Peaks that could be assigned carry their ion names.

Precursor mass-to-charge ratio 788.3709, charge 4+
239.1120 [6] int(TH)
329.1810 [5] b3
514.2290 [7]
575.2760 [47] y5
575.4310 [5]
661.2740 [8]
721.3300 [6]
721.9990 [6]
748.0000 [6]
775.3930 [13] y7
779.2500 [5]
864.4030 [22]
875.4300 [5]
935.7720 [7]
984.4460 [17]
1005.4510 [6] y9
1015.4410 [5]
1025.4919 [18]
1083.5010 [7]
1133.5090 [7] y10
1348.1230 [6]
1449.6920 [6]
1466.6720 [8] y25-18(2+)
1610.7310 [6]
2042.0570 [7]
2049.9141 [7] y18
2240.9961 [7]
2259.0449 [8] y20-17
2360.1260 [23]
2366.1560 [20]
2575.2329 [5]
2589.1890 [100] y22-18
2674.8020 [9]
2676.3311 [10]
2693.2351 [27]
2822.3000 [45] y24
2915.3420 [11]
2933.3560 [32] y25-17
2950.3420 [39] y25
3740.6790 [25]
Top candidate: SLQQSW(+15.99)ELLATHENHLNQDDTVPESSR
Match confidence: 30%
Observed mass: 3149.454 Da

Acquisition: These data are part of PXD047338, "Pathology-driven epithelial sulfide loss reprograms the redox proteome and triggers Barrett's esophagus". Sampled organism(s): Homo sapiens. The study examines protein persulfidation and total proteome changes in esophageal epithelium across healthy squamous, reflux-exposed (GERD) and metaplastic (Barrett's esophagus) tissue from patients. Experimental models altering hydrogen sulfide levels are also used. Sample conditions: material: esophageal biopsy. The digestion used trypsin. Data acquired on timsTOF Pro 2.